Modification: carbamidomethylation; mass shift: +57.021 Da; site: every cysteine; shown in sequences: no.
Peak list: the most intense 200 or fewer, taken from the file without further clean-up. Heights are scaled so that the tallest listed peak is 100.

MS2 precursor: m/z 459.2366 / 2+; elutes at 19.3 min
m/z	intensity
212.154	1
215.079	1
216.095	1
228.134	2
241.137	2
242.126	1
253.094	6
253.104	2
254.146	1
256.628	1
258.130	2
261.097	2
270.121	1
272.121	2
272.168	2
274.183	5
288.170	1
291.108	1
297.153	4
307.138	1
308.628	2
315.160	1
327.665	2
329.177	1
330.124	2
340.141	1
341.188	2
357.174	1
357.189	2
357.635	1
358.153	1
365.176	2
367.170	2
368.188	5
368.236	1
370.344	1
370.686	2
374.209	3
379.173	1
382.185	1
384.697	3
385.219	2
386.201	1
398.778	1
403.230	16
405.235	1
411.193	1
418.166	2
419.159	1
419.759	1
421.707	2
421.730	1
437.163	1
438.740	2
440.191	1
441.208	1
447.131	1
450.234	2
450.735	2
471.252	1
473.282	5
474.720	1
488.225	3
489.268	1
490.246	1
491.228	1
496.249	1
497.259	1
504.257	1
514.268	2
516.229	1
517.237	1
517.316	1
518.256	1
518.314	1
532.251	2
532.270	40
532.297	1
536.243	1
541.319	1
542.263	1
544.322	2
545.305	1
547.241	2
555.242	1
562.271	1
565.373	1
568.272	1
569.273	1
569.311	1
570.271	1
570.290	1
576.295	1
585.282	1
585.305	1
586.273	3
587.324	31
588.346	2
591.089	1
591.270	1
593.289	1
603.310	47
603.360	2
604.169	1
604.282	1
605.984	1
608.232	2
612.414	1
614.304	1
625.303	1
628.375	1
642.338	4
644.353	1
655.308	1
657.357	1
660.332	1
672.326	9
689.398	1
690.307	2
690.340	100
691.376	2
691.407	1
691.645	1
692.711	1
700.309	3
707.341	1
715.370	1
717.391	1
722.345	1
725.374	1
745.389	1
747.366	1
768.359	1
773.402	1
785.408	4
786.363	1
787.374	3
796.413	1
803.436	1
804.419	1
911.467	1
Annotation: 228.134 = b3 | 258.130 = y4-NH3++ | 274.183 = y2 | 297.153 = b4-H2O | 315.160 = b4 | 368.188 = b5-H2O | 385.219 = y3-H2O | 386.201 = b5 | 403.230 = y3 | 421.730 = y8-H2O++ | 450.234 = prec-H2O++ | 450.735 = prec-H2O++ 13C | 514.268 = y4-H2O | 532.270 = y4 | 585.305 = y5-H2O | 586.273 = y5-NH3 | 603.310 = y5 | 672.326 = y6-H2O | 690.340 = y6 | 785.408 = y7-H2O | 803.436 = y7
Proposed peptide: GGLSAEEVR
Chance of being right: 0.99
Calculated monoisotopic mass: 916.4614 Da
Precursor mass error: -3.0 ppm
Matched intensity: 56%
Bonds covered: 6 of 8
Protein: Short-chain alcohol dehydrogenase (CCNA_02178, A0A0H3C9R0)
Protein's organism: Caulobacter vibrioides
Precursor neutral mass: 916.459 Da
Specificity: one end was not made by the enzyme
Order not fixed by the main ion series: V8-R9

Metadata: Sample source (organism): Caulobacter vibrioides NA1000. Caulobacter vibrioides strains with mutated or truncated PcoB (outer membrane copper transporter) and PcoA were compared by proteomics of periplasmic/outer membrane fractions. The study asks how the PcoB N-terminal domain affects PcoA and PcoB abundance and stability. Digestion: trypsin. The experiment used timsTOF Pro as its mass spectrometer.